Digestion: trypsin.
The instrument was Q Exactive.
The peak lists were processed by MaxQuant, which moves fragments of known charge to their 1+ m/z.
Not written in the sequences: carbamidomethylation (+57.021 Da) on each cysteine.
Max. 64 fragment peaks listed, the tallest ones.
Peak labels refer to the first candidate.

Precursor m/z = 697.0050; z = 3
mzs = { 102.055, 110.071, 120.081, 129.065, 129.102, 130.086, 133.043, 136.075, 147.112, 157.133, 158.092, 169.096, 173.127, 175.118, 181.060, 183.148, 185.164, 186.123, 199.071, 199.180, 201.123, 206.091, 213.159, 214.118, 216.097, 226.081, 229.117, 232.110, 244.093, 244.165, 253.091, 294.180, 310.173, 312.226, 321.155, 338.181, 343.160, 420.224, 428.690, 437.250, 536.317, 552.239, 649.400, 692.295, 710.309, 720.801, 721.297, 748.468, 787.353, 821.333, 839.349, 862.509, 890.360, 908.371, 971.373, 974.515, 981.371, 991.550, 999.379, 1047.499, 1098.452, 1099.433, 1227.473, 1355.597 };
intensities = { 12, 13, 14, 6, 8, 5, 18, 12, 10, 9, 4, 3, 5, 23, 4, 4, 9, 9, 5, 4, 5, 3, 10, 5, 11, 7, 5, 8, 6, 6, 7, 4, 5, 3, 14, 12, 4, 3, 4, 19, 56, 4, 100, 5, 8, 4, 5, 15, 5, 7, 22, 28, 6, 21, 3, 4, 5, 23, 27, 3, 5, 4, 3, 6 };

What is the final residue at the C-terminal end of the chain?
Arginine, written R.

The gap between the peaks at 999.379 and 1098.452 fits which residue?
The peaks are 99.073 apart, matching valine (V) with residue mass 99.068.

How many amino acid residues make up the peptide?
A total of 18 residues.

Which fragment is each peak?
E immonium 102.055
H immonium 110.071
C(cam) immonium 133.043
Y immonium 136.075
a2 157.133
y1-NH3 158.092
y1 175.118
internal VI-CO 185.164
internal NV-CO 186.123
internal LD-CO 201.123
internal VI 213.159
internal NV 214.118
internal EN-CO 216.097
internal EN-H2O 226.081
internal LD 229.117
internal EN 244.093
internal DH 253.091
internal VIV 312.226
y2-NH3 321.155
y2 338.181
internal VEN 343.160
y3-NH3 420.224
y3 437.250
y4 536.317
b5 552.239
y5 649.400
b7-H2O 692.295
b7 710.309
b13 2+ 720.801
b13 2+ isotope 721.297
y6 748.468
b8-H2O 821.333
b8 839.349
y7 862.509
b9-H2O 981.371
y8 991.550
b9 999.379
b10 1098.452

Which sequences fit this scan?
ALDHDGTECVENVIVVYR [0.99]

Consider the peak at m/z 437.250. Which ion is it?
m/z 437.250 is labelled y3, which refers to the last 3 residues (VYR), charge 1+.

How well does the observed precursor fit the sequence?
With a calculated m/z of 697.0055, the error comes to -0.7 ppm.

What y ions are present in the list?
y1, y2, y3, y4, y5, y6, y7 and y8.

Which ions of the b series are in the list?
b5, b7, b8, b9, b10 and b13.